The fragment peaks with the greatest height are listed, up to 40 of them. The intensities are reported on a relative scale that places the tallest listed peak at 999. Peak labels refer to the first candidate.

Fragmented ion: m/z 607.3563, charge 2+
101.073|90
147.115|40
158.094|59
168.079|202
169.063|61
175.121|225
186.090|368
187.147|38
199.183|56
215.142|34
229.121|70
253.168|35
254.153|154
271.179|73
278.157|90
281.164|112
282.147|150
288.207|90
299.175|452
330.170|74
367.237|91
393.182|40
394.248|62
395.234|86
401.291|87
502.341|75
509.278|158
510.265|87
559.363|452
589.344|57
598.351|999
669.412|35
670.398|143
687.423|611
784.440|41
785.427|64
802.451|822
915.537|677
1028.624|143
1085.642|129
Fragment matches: 175.121 [y1]; 288.207 [y2]; 401.291 [y3]; 502.341 [y4]; 559.363 [y5]; 687.423 [y6]; 802.451 [y7]; 915.537 [y8]; 1028.624 [y9]; 1085.642 [y10]; 186.090 [b2]; 299.175 [b3]; 669.412 [y6-18]; 670.398 [y6-17]; 784.440 [y7-18]; 785.427 [y7-17]; 168.079 [b2-18]; 169.063 [b2-17]; 281.164 [b3-18]; 282.147 [b3-17]; 394.248 [b4-18]; 395.234 [b4-17]; 509.278 [b5-18]; 510.265 [b5-17]; 101.073 [a1]; 158.094 [a2]; 271.179 [a3]; 598.351 [parent-18(2+)]; 187.147 [internal TL-28]; 215.142 [internal TL]; 229.121 [internal LD]
Candidates:
#1 QGILDQGTLLR | firm, 99%
Chemical formula: C52H92N16O17
Calculated mass: 1212.6826 Da
Precursor mass error: +12.7 ppm
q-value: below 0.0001
Order not shown by the fragments: none

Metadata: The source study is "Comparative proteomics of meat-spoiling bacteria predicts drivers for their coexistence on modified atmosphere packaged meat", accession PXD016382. The sample: material: bacterial cells; medium: meat simulation medium; time: exponential growth phase. The proteins underwent trypsin digestion. Fragment spectra were generated by HCD and measured on Q Exactive HF-X.